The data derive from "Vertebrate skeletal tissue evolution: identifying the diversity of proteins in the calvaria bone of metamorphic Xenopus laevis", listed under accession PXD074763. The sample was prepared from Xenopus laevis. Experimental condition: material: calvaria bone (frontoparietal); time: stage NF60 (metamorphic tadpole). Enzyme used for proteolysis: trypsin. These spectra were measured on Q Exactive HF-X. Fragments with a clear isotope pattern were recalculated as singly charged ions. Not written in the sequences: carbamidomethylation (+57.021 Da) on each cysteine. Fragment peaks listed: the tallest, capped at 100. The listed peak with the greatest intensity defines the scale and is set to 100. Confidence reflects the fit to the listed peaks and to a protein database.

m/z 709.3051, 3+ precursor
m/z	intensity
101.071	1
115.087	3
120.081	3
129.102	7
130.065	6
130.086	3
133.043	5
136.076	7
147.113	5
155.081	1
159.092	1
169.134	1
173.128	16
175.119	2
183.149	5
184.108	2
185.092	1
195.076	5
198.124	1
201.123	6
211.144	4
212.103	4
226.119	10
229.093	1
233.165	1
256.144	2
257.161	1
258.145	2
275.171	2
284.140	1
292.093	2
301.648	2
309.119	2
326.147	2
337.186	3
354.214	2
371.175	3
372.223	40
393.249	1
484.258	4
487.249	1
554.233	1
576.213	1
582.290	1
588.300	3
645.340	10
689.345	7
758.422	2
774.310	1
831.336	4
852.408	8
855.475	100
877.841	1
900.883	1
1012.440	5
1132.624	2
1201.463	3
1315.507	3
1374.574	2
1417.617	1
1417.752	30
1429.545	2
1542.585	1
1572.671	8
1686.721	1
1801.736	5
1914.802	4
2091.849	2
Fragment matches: none made
Rank 1: no peptide assigned
Observed mass: 2124.893 Da